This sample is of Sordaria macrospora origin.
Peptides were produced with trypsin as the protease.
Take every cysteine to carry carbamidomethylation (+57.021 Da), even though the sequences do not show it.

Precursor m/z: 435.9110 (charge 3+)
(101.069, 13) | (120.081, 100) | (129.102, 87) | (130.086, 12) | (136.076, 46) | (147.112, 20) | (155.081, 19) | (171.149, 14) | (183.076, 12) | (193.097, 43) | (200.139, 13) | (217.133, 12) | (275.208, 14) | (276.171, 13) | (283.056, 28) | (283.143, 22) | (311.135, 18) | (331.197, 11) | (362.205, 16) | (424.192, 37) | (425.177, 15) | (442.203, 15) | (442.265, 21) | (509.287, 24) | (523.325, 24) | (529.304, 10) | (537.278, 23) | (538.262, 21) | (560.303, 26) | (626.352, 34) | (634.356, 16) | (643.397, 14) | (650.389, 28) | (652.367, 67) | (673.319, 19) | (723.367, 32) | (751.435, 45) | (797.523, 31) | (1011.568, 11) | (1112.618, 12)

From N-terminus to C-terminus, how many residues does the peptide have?
A total of 11 residues.

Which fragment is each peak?
120.08: immonium F | 129.10: y1-H2O | 652.37: y5 | 751.44: y6 | 424.19: b4-H2O | 523.33: y4 | 537.28: b5-H2O | 538.26: b5-NH3 | 147.11: y1 | 311.14: b3-NH3 | 634.36: y5-H2O | 425.18: b4-NH3 | 442.20: b4 | 275.21: y2 | 101.07: a1 | 276.17: FK internal | 130.09: y1-NH3 | 183.08: b2-NH3

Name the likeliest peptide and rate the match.
QAQNIVETFKK, high, 99%

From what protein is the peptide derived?
D-arabinitol 2-dehydrogenase (SMACR_05025, A0A8S9A5H9), residues 138 to 148.